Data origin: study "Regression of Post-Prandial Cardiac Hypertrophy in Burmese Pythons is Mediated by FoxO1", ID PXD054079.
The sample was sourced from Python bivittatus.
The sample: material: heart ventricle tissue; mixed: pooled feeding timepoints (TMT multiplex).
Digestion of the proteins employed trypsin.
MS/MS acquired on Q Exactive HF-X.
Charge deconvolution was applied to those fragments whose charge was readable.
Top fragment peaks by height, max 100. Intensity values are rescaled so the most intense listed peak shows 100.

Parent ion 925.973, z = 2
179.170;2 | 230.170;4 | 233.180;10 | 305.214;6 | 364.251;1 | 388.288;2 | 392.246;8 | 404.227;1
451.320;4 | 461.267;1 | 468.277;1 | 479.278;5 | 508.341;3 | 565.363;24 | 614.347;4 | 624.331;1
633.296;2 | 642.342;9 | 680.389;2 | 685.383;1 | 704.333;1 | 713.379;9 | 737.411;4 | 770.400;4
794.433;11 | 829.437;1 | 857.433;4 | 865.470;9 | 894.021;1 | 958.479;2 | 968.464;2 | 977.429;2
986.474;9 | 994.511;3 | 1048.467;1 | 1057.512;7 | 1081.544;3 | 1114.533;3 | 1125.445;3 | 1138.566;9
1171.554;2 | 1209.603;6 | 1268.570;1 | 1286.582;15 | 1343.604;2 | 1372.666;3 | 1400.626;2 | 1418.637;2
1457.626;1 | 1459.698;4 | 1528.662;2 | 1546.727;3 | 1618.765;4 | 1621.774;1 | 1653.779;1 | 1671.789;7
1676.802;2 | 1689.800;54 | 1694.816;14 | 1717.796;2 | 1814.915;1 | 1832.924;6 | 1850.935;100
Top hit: [TMTpro]-SSYAGSEAGGDGGK[TMTpro]
Conf.: confident, 99%
Modifications: a TMTpro tag on the N-terminus and a TMTpro tag on K14 | Formula: C65[13C]14H125N17[15N]4O29 | Monoisotopic mass: 1849.9303 Da | From protein: Myosin-6 (LOC103065347, A0A9F5JBQ6) | Organism: Python bivittatus | Peptide ends: one end was not made by the enzyme | Order not fixed by the main ion series: none
Peak annotations: 305.214 = tag ion | 364.251 = a1 | 392.246 = b1 | 451.320 = y1 | 461.267 = b2-H2O | 479.278 = b2 | 508.341 = y2 | 565.363 = y3 | 614.347 = a3 | 624.331 = b3-H2O | 642.342 = b3 | 680.389 = y4 | 685.383 = a4 | 713.379 = b4 | 737.411 = y5 | 770.400 = b5 | 794.433 = y6 | 829.437 = a6 | 857.433 = b6 | 865.470 = y7 | 958.479 = a7 | 968.464 = b7-H2O | 986.474 = b7 | 994.511 = y8 | 1057.512 = b8 | 1081.544 = y9 | 1114.533 = b9 | 1138.566 = y10 | 1171.554 = b10 | 1209.603 = y11 | 1268.570 = b11-H2O | 1286.582 = b11 | 1343.604 = b12 | 1372.666 = y12 | 1400.626 = b13 | 1459.698 = y13 | 1850.935 = precursor